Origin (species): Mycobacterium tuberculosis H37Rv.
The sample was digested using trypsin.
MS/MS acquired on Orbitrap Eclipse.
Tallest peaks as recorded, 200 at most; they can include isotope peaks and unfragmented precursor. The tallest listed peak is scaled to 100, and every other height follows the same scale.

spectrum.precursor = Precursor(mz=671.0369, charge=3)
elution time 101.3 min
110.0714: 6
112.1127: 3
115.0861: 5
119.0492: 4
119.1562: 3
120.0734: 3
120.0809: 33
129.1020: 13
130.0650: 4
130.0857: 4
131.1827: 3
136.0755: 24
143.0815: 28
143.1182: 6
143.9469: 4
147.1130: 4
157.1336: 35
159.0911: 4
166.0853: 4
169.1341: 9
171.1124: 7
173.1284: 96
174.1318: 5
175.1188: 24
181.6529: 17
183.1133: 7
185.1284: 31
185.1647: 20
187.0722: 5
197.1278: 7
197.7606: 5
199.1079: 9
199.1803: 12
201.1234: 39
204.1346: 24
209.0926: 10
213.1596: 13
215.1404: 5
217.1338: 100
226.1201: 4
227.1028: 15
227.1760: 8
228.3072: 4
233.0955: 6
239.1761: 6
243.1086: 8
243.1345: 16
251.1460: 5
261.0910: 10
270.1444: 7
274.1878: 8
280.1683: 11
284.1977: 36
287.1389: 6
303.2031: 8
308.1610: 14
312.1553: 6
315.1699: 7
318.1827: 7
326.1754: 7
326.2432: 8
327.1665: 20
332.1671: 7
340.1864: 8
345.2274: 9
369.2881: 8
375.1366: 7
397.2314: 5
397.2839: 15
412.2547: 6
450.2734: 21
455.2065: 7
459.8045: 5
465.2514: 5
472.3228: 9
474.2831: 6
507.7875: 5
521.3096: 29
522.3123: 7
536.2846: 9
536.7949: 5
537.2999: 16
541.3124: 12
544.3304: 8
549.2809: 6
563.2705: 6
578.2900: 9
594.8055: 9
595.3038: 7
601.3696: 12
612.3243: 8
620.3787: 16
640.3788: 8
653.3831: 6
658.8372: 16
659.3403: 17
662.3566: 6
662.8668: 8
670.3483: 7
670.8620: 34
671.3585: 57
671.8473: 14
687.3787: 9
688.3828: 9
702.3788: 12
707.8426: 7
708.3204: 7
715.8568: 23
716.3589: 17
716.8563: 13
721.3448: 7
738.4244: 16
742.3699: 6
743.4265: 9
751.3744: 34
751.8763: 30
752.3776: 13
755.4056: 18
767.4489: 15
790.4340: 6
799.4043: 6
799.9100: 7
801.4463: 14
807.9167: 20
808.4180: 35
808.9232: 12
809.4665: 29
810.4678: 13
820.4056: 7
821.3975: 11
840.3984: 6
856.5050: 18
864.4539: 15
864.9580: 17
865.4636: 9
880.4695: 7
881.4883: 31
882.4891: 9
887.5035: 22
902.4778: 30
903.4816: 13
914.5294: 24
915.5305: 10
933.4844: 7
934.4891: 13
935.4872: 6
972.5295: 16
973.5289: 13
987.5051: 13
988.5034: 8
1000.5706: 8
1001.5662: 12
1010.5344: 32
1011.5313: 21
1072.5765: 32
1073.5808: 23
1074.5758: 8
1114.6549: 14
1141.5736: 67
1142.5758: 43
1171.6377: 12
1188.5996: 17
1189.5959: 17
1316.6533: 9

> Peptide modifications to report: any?
No reportable modification.

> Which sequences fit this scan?
AIVLLANGADTYAHELLAR 0.99

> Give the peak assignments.
y1: 175.1188
y4: 472.3228
y5: 601.3696
y6: 738.4244
y7: 809.4665
y8: 972.5295
y9^2+: 537.2999
y10: 1188.5996
y10^2+: 594.8055
y12: 1316.6533
y12^2+: 658.8372
y13^2+: 715.8568
y14^2+: 751.3744
y15^2+: 807.9167
y16^2+: 864.4539
b2: 185.1284
b3: 284.1977
b4: 397.2839
y14-18^2+: 742.3699
y15-17^2+: 799.4043
a2: 157.1336
a4: 369.2881
internal ANG: 243.1086
internal IVL: 326.2432
internal LLAN: 412.2547
imm. H: 110.0714
imm. Y: 136.0755
y10^2+ isotope: 595.3038
y12^2+ isotope: 659.3403
y13^2+ isotope: 716.3589
y13^2+ 2nd isotope: 716.8563
y14^2+ isotope: 751.8763
y14^2+ 2nd isotope: 752.3776
y15-17^2+ isotope: 799.9100
y15^2+ isotope: 808.4180
y15^2+ 2nd isotope: 808.9232
y7 isotope: 810.4678
y16^2+ isotope: 864.9580
y16^2+ 2nd isotope: 865.4636
y8 isotope: 973.5289
y10 isotope: 1189.5959

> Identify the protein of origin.
Uncharacterized GMC-type oxidoreductase Rv0492c (Rv0492c, P9WMV7), residues 102 to 120.